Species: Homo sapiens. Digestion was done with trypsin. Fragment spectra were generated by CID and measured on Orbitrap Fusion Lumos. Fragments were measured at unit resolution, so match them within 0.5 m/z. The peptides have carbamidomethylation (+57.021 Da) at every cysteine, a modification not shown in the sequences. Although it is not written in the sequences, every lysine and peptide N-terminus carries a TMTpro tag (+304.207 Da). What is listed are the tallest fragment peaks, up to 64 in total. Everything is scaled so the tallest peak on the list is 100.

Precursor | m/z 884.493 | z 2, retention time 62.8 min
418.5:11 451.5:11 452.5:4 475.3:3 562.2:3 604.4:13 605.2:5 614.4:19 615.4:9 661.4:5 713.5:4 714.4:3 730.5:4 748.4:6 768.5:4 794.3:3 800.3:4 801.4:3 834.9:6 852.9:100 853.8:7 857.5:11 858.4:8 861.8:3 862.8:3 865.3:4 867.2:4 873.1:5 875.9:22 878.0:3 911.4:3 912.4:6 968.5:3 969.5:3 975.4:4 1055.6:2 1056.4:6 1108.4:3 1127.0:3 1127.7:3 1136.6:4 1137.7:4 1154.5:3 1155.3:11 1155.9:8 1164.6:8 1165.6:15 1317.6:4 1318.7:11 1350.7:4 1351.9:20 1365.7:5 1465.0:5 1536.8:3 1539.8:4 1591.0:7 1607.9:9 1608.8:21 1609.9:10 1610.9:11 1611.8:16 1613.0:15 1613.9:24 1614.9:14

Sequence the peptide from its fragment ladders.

At charge 2+, a precursor m/z of 884.493 gives a neutral mass of 1766.971 Da.

We read the y series from the C-terminus, starting from water plus a proton (19.018):
y1 451.5: +432.5 = K(+304.21)
y2 614.4: +162.9 = Y
y3 713.5: +99.1 = V
y5 857.5: +144.0 = tentatively G + S, order unknown
y(n) 1164.6: +307.1 = tentatively C(+57.02) + F, or C(+57.02) + M(+15.99), order unknown
y(n) 1350.7: +186.1 = tentatively W, or A + D, or E + G, or S + V, order unknown
MH+ minus the last y ion: 417.3 = L/I with the terminal +304.21

b series from the N-terminal end, starting value H+ (1.007):
b1 418.5: +417.5 = L/I with the terminal +304.21
b2 475.3: +56.8 = G
b3 604.4: +129.1 = E
b4 661.4: +57.0 = G
b5 748.4: +87.0 = S
b6 911.4: +163.0 = Y
b7 968.5: +57.1 = G
b8 1055.6: +87.1 = S
b10 1317.6: +262.0 = tentatively D + F, or D + M(+15.99), or M + M, or V + Y, order unknown
Gap between the last b ion and the whole peptide (MH+, less water): 432.4 = K(+304.21)

LGEGSYGSVYK is the matched peptide, and its calculated mass is 1766.970 Da. The steps do not tell L from I, so the letters chosen there are not shown by the ladders.

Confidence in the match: 99%
Explained peaks:
* 418.5 = b1
* 451.5 = y1
* 452.5 = y1 isotope
* 475.3 = b2
* 604.4 = b3
* 605.2 = b3 isotope
* 614.4 = y2
* 615.4 = y2 isotope
* 661.4 = b4
* 713.5 = y3
* 730.5 = b5-H2O
* 748.4 = b5
* 857.5 = y5
* 858.4 = y5 isotope
* 911.4 = b6
* 968.5 = b7
* 1055.6 = b8
* 1136.6 = b9-H2O
* 1164.6 = y8
* 1317.6 = b10
* 1350.7 = y10